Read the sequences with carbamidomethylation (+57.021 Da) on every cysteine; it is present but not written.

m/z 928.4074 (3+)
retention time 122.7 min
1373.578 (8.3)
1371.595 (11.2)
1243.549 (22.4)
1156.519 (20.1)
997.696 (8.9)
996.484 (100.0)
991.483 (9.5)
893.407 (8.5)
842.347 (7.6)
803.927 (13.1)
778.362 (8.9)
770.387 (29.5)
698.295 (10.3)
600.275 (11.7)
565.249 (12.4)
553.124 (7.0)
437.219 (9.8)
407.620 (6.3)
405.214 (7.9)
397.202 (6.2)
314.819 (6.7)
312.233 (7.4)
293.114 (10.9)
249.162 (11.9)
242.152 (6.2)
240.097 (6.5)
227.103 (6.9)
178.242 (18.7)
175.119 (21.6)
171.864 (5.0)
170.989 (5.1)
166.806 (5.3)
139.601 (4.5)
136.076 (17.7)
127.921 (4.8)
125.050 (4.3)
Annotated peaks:
- 175.119: y1
- 437.219: y3
- 600.275: y4
- 770.387: y6
- 996.484: y8
- 1156.519: y9
- 1243.549: y10
- 1371.595: y11
- 405.214: b3
- 565.249: b4
- 778.362: b6
- 991.483: b8
- 249.162: a2
- 227.103: int(PE)
- 242.152: int(LQ)
- 293.114: int(EY)
- 136.076: imm Y
Shortlist:
#1 YLQCVNNVEYEQSCPEGLYFDR, high
Modified residues: only the fixed ones; Formula: C121H175N31O41S2; Calculated mass: 2782.2003 Da; Error: +0.0 ppm; Matched intensity: 69%; Bond coverage: 12 of 21; Source protein: Chitin-binding type-2 domain-containing protein (C39D10.7, Q18529); Residues: 44-65; Precursor neutral mass: 2782.200 Da; Residues the ladder does not order: Y1-Q3, V5-N6, N7-V8, E9-E11, P15-E16, G17-L18, F20-D21

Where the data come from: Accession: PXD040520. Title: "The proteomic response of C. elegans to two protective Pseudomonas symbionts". This sample is of Caenorhabditis elegans origin. Conditions of this sample: material: whole body; genotype: wild type; treatment: Pseudomonas lurida MYb11; time: 12 h post L4 (young adult); medium: peptone-free medium plates. Protein cleavage by trypsin. Spectra from Orbitrap Fusion Lumos, fragmentation method HCD.